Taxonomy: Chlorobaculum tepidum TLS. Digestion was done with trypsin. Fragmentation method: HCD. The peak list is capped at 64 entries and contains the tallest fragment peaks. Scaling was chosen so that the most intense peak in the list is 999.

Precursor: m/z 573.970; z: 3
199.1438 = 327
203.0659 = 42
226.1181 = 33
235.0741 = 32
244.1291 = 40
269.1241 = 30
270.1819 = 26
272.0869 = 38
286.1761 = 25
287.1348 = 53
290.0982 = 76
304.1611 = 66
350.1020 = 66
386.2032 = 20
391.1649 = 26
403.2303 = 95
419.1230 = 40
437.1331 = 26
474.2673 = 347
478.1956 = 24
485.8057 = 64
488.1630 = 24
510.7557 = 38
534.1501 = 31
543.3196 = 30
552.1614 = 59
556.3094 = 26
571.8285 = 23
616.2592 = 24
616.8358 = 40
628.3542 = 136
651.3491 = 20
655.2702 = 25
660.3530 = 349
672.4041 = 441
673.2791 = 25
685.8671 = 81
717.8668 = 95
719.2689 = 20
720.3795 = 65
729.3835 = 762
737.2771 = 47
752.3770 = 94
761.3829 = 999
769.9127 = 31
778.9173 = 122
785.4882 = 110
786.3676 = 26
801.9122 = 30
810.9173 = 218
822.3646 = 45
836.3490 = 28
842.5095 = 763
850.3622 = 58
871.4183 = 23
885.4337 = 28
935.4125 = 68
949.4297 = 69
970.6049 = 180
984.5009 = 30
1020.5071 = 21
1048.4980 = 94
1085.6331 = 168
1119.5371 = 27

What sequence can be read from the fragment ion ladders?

For the precursor at m/z 573.970 in charge state 3+, the neutral mass is 1718.888 Da.

y ladder (C-terminus first), start = water + proton (19.018):
y2 304.1611: +285.1433 = tentatively E + R, or V + W, order unknown
y3 403.2303: +99.0692 = V
y4 474.2673: +71.0370 = A
y6 672.4041: +198.1368 = possibly V + V
y7 785.4882: +113.0841 = L/I
y8 842.5095: +57.0213 = G
y9 970.6049: +128.0954 = K
y10 1085.6331: +115.0282 = D
Final y -> MH+: 634.26 = an open gap

b ladder from the N-terminus, baseline proton = 1.007:
b2 199.1438: +198.1365 = possibly V + V
b3 286.1761: +87.0323 = S
b(n) 935.4125: +649.2364 = an open gap
b(n) 1048.4980: +113.0855 = L/I

Joining the ladders at b 286.1761 and y 1085.6331: 349.09 = an open gap

Together the steps give [198.1365 Da]S[349.09 Da]DKGL[198.1368 Da]AV[285.1433 Da], with each open stretch written as its mass. Mass does not tell L from I, so L stands for either.

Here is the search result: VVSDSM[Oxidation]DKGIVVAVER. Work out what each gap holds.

198.1365: VV, 198.137 by calculation
349.09: DSM[Oxidation], 349.094 by calculation
198.1368: VV, 198.137 by calculation
285.1433: ER, 285.144 by calculation
Its calculated mass is 1718.887 Da, and the precursor gives 1718.888.

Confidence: secure
Fragment ions: 304.1611 (y2); 403.2303 (y3); 474.2673 (y4); 672.4041 (y6); 785.4882 (y7); 842.5095 (y8); 970.6049 (y9); 485.8057 (y9++); 1085.6331 (y10); 543.3196 (y10++); 616.8358 (y11++); 660.3530 (y12++); 717.8668 (y13++); 761.3829 (y14++); 810.9173 (y15++); 199.1438 (b2); 286.1761 (b3); 935.4125 (b9); 1048.4980 (b10); 287.1348 (y2-NH3); 386.2032 (y3-NH3); 556.3094 (y5-NH3); 628.3542 (y12-CH4SO++); 651.3491 (y12-H2O++); 685.8671 (y13-CH4SO++); 729.3835 (y14-CH4SO++); 752.3770 (y14-H2O++); 778.9173 (y15-CH4SO++); 801.9122 (y15-H2O++); 871.4183 (b9-CH4SO); 984.5009 (b10-CH4SO); 1020.5071 (a10); 203.0659 (int(SD)); 235.0741 (int(SM[Oxidation])); 244.1291 (int(DK)); 270.1819 (int(GIV)); 272.0869 (int(SDS-H2O)); 290.0982 (int(SDS)); 350.1020 (int(DSM[Oxidation])); 391.1649 (int(M[Oxidation]DK)); 437.1331 (int(SDSM[Oxidation])); 478.1956 (int(SM[Oxidation]DK))